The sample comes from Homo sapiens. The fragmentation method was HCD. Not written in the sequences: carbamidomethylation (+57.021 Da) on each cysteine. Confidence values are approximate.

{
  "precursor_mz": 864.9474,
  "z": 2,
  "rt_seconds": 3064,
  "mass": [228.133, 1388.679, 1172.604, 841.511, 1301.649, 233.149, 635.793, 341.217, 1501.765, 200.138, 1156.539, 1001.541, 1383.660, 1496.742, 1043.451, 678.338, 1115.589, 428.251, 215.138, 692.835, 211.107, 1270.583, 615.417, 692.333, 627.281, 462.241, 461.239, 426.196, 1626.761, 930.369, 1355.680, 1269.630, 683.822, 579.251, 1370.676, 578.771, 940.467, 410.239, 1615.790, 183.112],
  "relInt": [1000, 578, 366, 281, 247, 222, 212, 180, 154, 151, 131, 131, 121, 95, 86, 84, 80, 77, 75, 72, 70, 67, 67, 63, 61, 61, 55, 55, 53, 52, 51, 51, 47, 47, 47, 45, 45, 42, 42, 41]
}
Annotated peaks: 233.149 (y(2) +TL), 615.417 (y(5) +RII), 841.511 (y(7) +PE), 1001.541 (y(8) +C), 1115.589 (y(9) +N), 1172.604 (y(10) +G), 1301.649 (y(11) +E), 1388.679 (y(12) +S), 1501.765 (y(13) +I), 228.133 (b(2) +IN), 341.217 (b(3) +I), 428.251 (b(4) +S), 1270.583 (b(11)), 635.793 (b(11) 2+), 1383.660 (b(12) +I), 692.333 (b(12) 2+), 1496.742 (b(13) +I), 215.138 (y(2)-H2O), 1370.676 (y(12)-H2O), 211.107 (b(2)-NH3), 410.239 (b(4)-H2O), 627.281 (b(11)-NH3 2+), 683.822 (b(12)-NH3 2+), 200.138 (a(2)), 692.835 (b(12) 2+ isotope)
Top candidate: INISEGNCPERIITL
ID confidence: 99%
Formula: C73H125N21O25S
Share of listed intensity explained: 83%
Order not fixed by the main ion series: I1-N2, P9-E10, T14-L15